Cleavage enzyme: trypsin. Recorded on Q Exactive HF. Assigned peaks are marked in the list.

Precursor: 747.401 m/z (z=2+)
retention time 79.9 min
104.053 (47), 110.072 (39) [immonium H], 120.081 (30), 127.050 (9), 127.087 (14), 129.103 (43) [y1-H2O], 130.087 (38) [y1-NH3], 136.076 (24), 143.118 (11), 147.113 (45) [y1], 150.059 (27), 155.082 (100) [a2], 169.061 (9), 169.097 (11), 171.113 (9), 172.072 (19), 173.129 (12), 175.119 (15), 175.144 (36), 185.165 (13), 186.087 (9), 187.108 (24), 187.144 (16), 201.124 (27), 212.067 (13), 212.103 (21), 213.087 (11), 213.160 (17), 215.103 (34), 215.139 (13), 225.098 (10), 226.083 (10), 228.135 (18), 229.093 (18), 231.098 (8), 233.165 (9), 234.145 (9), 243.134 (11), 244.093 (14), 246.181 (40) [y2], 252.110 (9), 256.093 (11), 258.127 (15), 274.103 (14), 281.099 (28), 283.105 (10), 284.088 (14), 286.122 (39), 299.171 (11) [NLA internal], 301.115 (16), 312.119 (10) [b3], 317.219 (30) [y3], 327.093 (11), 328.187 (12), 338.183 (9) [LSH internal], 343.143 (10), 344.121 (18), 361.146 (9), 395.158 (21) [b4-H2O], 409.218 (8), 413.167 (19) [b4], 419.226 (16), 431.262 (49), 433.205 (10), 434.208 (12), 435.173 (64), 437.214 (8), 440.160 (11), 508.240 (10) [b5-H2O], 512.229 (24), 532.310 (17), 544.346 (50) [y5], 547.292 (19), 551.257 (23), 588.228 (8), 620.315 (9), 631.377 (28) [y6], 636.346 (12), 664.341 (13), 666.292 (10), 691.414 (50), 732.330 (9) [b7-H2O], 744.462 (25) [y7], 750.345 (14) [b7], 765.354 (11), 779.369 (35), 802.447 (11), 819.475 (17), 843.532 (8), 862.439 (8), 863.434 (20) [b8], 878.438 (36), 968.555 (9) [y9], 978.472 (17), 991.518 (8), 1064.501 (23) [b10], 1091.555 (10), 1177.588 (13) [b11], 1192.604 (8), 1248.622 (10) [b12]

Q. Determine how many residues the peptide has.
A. Length: 14 residues.

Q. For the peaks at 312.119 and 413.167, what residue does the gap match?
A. The interval measures 101.048 and matches threonine (T), residue mass 101.048.

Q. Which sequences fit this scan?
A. [Gln->pyro-Glu]-QAETLSHLSNLAVK
Probability: 99%
Could also be: -